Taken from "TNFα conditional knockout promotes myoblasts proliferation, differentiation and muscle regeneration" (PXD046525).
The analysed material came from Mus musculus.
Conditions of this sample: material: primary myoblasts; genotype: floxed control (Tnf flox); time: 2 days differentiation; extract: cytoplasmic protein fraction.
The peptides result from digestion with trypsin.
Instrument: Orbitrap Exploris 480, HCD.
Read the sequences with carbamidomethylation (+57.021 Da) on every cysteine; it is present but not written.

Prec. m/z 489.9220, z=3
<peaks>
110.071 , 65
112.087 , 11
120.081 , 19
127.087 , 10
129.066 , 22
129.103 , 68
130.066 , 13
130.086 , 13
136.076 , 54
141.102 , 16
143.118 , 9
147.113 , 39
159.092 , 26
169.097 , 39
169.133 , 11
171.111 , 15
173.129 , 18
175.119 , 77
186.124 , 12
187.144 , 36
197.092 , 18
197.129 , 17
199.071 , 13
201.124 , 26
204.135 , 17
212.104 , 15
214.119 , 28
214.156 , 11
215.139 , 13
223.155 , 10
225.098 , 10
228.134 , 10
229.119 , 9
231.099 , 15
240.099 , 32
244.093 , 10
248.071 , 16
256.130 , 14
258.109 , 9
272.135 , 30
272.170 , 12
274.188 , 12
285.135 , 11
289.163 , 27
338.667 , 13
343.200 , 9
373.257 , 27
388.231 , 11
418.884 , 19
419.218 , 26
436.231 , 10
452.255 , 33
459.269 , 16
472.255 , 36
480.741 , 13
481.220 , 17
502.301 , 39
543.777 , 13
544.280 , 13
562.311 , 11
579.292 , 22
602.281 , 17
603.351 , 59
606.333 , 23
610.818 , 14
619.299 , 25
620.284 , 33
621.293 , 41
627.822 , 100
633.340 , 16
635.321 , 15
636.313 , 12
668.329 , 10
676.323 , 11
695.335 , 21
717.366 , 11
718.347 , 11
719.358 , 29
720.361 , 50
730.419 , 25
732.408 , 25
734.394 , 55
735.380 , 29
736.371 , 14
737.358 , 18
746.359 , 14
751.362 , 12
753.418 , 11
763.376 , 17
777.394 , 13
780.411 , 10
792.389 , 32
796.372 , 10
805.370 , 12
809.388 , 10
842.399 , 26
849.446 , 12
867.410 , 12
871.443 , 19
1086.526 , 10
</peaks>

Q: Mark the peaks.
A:
  175.119 y1
  289.163 y3
  388.231 y4
  459.269 y5
  606.333 y6
  734.394 y7
  436.231 y8(2+)
  543.777 y10(2+)
  579.292 y11(2+)
  627.822 y12(2+)
  418.884 y12(3+)
  214.119 b2
  272.135 y3-17
  717.366 y7-17
  676.323 y13-17(2+)
  197.092 b2-17
  186.124 a2
  228.134 internal-AVG
  110.071 imm. H
  112.087 imm. R-17
  120.081 imm. F
  419.218 y12(3+) M+1
  544.280 y10(2+) M+1

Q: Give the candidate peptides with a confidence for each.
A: VNPANTHQFAVGGR
P(correct): 99%
Alternative assignments: n/a